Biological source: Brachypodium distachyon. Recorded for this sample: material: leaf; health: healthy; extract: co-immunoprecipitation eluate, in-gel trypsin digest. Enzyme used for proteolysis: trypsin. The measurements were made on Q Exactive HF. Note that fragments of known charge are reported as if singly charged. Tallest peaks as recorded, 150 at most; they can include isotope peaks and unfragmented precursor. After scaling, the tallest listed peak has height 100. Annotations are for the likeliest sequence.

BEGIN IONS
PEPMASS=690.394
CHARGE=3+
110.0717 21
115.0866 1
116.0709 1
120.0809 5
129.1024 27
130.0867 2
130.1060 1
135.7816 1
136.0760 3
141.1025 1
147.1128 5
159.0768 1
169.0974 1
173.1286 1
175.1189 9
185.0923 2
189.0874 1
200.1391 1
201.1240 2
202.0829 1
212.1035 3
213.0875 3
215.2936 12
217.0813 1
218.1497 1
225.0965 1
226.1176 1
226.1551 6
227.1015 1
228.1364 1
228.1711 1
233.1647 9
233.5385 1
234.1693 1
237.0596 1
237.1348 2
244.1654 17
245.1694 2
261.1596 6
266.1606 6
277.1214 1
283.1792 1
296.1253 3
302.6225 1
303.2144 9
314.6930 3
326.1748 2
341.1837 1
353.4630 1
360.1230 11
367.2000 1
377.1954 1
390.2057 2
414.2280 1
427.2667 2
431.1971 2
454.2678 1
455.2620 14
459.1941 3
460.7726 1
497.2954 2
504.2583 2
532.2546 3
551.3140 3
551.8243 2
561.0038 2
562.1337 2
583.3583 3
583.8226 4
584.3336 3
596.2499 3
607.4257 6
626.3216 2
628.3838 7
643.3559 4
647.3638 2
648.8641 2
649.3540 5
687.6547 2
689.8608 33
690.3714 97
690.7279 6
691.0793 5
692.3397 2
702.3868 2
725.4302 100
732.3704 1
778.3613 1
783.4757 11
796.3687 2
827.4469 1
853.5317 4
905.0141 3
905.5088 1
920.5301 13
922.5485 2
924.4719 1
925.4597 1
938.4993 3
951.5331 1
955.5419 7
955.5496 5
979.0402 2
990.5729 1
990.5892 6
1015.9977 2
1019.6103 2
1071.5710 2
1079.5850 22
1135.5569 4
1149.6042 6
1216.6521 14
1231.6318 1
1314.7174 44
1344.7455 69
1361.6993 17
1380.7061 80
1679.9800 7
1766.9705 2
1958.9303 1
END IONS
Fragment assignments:
ion	m/z
imm. H	110.0717
imm. F	120.0809
y_1	175.1189
internal KP	226.1551
internal EP	227.1015
a_2	233.1647
a_2 isotope	234.1693
b_2	261.1596
internal HK	266.1606
internal FE	277.1214
y_2	303.2144
y_5++	314.6930
b_3	390.2057
y_7++	427.2667
internal PVEK	454.2678
y_9-H2O++	551.3140
b_5-NH3	626.3216
y_5	628.3838
b_5	643.3559
y_6	725.4302
y_7	853.5317
y_15++	905.0141
y_15++ isotope	905.5088
y_8	990.5892
b_9	1079.5850
b_10	1216.6521
b_11	1344.7455
y_14	1679.9800
b_15	1766.9705
Sequence: LFEPRPPLEHKPPVEKR
Match confidence: firm
Mods: none | Molecular formula: C96H153N27O24 | Matched intensity: 38% | Bond coverage: 9 of 16 | Source protein: RRM domain-containing protein (LOC100822879, I1I596) | Residues: 49-65 | Taxon: Brachypodium distachyon | Stretches of unproven order: L1-F2, P4-R5, P6-E9, P13-E15